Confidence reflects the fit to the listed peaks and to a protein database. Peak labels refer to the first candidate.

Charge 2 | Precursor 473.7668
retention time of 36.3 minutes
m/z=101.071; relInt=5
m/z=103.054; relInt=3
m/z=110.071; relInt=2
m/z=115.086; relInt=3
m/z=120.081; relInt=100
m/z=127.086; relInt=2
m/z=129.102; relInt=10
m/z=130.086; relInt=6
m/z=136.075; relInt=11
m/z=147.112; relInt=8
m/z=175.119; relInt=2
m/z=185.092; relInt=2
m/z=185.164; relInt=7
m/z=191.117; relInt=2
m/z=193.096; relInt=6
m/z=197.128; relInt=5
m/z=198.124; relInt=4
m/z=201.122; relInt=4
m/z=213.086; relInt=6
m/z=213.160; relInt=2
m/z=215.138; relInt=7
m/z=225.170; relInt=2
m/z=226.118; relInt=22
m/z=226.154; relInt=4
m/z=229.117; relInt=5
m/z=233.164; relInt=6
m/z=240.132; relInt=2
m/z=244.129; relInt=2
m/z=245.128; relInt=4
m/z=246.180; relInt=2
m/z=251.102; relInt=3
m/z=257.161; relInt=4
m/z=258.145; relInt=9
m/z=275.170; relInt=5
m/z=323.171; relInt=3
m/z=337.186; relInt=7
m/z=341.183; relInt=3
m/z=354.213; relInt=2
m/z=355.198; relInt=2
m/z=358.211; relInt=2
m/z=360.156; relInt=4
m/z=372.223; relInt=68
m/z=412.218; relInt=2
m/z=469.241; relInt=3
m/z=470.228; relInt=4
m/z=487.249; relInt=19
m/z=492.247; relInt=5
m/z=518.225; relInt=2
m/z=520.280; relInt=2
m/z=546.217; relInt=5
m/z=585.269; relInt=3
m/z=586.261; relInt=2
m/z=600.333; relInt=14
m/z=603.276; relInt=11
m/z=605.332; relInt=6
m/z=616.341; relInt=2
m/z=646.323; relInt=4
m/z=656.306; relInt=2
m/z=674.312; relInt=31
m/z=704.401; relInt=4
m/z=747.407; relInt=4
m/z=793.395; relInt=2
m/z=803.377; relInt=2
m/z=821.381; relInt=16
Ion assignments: y_1-H2O (129.102); y_1 (147.112); a_2 (215.138); y_5 (605.332); y_1-NH3 (130.086); y_4 (492.247); y_6 (704.401); y_2 (246.180)
What it could be:
1) ELVIDMVK	0.90
Modified residues: none
Chemical formula: C42H75N9O13S
Monoisotopic mass: 945.5205 Da
Explained intensity: 10%
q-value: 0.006
Measured neutral mass: 945.519 Da
Residues whose order the peaks leave open: E1-L2, D5-M6
Likely also present: KPDFDAFIDPQK, charge 3, m/z 474.24; its peaks: b_2 (226.154); y_2 (275.170); b_3 (341.183); y_3 (372.223); y_4 (487.249); y_5 (600.333); b_5 (603.276); b_6 (674.312); b_7 (821.381)

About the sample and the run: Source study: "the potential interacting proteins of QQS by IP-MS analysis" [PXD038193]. The sample was prepared from Arabidopsis thaliana. Sample details: material: anthers; time: flower stage 12-15; genotype: wild type; extract: anti-FLAG immunoprecipitation. The digesting enzyme was trypsin. Setup: LTQ, HCD.